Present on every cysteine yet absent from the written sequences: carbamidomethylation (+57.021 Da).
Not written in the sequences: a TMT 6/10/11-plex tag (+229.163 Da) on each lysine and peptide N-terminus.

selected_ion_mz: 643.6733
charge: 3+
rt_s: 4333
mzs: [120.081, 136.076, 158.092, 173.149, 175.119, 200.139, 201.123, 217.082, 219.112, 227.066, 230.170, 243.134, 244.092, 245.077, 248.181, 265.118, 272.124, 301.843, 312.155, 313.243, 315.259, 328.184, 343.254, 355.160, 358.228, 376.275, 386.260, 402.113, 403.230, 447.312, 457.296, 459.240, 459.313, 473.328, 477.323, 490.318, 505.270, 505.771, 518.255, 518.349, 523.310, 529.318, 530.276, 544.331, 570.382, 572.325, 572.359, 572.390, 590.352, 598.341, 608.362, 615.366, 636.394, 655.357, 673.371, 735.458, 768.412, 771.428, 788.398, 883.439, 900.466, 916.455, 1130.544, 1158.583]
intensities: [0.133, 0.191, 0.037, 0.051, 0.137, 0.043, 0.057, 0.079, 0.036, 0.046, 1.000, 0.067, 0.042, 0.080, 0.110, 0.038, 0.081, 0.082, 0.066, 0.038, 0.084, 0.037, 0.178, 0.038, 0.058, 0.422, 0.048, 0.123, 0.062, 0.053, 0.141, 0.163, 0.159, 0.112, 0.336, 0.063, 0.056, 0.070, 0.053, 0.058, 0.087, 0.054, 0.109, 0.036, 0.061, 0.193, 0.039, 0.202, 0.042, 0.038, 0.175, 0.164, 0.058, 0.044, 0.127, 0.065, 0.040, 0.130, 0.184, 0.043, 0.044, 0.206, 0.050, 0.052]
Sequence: NDLTDQLEYMTK - high
Mods: only the fixed ones; Calculated mass: 1927.9967 Da; Explained intensity: 51%; Cleavages seen: 10 of 11; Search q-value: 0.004; Precursor neutral mass: 1927.998 Da
Matched peaks:
  136.08 immonium Y
  230.17 whole tag
  376.28 y1
  459.24 b2
  459.31 y2-H2O
  477.32 y2
  544.33 a3
  572.33 b3
  590.35 y3-H2O
  608.36 y3
  655.36 b4-H2O
  673.37 b4
  771.43 y4
  788.40 b5
  883.44 y5-NH3
  900.47 y5
  916.46 b6
  1158.58 b8

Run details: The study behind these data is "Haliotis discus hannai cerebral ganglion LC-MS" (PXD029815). Sampled organism(s): Haliotis discus hannai. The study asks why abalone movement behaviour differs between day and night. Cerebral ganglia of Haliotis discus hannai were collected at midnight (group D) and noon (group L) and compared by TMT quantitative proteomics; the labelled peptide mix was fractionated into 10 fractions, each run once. Conditions of this sample: run type: fraction series; material: cerebral ganglion; time of day: 00:00 (group D) and 12:00 (group L) mixed in TMT set. Protease for the digest: trypsin. MS2 spectra: HCD, acquired on LTQ FT.